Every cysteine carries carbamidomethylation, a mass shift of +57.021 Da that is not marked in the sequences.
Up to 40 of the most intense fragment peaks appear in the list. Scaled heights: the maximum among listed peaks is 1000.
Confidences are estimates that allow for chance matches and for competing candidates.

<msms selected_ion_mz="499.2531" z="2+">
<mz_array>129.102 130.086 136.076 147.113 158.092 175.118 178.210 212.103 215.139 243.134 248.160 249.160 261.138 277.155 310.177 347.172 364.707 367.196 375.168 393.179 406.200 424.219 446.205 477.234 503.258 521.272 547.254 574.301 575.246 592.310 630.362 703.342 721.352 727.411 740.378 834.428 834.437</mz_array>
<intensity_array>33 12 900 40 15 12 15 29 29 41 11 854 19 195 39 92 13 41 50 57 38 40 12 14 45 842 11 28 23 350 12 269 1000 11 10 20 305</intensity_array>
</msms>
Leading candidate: YLEAPGGYK
ID confidence: near certain, 99%
Modified residues: none
Monoisotopic mass: 996.4916 Da
Precursor error: +0.0 ppm
Matched intensity: 93%
Cleavages seen: 8 of 8
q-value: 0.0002
Marked peaks: 129.102 -> y_1-H2O; 130.086 -> y_1-NH3; 136.076 -> immonium Y; 147.113 -> y_1; 212.103 -> int PGG; 215.139 -> int LE-CO; 243.134 -> int LE; 249.160 -> a_2; 261.138 -> y_5 2+; 277.155 -> b_2; 310.177 -> y_2; 367.196 -> y_3; 375.168 -> int PGGY; 406.200 -> b_3; 424.219 -> y_4; 477.234 -> b_4; 521.272 -> y_5; 592.310 -> y_6; 703.342 -> y_7-H2O; 721.352 -> y_7; 834.437 -> y_8

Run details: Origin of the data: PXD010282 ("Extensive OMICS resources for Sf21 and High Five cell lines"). Species in the dataset: Spodoptera frugiperda and Trichoplusia ni. Cleaved with trypsin. Processing: isotope clusters collapsed and converted to charge 1; other peaks left as measured.